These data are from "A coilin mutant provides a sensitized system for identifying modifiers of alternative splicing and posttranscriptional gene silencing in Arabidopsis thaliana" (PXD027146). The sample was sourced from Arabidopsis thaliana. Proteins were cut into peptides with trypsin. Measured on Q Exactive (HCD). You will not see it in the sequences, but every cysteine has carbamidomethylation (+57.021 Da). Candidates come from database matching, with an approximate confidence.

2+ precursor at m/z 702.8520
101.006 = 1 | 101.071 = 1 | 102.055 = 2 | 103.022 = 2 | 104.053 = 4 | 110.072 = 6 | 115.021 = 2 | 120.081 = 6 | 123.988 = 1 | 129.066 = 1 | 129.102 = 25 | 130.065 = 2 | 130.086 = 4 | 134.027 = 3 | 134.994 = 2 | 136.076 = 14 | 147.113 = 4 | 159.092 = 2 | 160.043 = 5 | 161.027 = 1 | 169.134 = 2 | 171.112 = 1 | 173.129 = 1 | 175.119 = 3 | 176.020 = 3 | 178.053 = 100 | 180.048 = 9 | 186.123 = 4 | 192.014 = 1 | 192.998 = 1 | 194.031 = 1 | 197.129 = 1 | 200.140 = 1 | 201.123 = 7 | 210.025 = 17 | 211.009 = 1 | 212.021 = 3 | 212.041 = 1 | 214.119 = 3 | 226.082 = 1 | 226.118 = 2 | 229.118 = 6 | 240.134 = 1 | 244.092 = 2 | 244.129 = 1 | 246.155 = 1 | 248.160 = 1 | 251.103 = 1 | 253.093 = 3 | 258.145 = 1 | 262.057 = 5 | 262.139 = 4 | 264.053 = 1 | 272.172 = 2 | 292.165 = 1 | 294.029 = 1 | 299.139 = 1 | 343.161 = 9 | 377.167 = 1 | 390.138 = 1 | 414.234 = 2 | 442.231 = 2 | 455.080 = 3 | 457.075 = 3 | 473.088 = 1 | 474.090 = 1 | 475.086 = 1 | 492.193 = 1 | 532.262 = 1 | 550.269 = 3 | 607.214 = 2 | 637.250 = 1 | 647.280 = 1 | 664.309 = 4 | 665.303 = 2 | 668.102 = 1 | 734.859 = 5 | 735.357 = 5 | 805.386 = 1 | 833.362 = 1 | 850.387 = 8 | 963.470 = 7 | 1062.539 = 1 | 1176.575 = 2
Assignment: VENVLWNGNMTK
Reliability: very high
Not ruled out: -
Modified residues: none
Formula: C61H97N17O19S
Calculated mass: 1403.6867 Da
Mass error: +1.9 ppm
Share of listed intensity explained: 26%
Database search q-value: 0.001
Protein match: Coilin (COIL, Q8RWK8)
Location: 357-368
Species: Arabidopsis thaliana
Cleavage: one end was not made by the enzyme
Annotation: y1-H2O (129.102), b3 (343.161), y7 (850.387), y8 (963.470), a2 (201.123), b2 (229.118), y1 (147.113), y6 (664.309), imm(M) (104.053), y1-NH3 (130.086), y5 (550.269), imm(E) (102.055), b4 (442.231), a4 (414.234), imm(W) (159.092), y10 (1176.575), y7-NH3 (833.362), y9 (1062.539), y6-NH3 (647.280), y2 (248.160)